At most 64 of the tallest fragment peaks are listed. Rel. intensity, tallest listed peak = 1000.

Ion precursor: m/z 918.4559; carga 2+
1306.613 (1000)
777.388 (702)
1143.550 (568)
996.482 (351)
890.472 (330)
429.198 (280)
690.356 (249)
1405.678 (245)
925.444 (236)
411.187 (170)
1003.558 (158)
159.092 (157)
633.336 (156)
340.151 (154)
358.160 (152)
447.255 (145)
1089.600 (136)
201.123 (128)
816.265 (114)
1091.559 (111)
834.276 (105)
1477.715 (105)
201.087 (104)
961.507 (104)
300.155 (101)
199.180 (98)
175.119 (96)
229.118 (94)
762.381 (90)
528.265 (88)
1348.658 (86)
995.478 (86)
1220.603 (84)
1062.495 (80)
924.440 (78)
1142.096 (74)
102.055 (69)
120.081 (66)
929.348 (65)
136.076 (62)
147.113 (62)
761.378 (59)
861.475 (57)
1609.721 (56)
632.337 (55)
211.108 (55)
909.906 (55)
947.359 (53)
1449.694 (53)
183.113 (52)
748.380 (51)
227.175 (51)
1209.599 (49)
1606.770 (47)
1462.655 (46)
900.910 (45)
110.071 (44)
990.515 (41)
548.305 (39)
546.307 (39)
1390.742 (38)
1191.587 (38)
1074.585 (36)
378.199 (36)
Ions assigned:
175.12: y_1+ +R
748.38: y_6+
861.48: y_7+ +L
990.52: y_8+ +E
1091.56: y_9+ +T
1220.60: y_10+ +E
1348.66: y_11+ +Q
1449.69: y_12+ +T
201.12: b_2+ +SL
183.11: b_2-H2O+
102.06: immonium E
159.09: immonium W
Matches:
- SLWTQETELTTEIER	fairly confident, 90%
Calculated monoisotopic mass: 1834.8949 Da | Share of listed intensity explained: 12% | Bond coverage: 9 of 14 | Observed mass: 1834.897 Da

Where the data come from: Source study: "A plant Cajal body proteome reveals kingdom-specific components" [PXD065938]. The sample derives from Nicotiana benthamiana. Experimental condition: material: leaf nuclear fractions and isolated Cajal bodies; extract: fluorescence-activated sorted nuclei and particles, crosslink reversed; method: label-free, Orbitrap Exploris 480, top20 HCD; pooled peak list. Protease for the digest: trypsin. Fragment peaks have been charge-reduced to 1+ wherever their charge could be determined.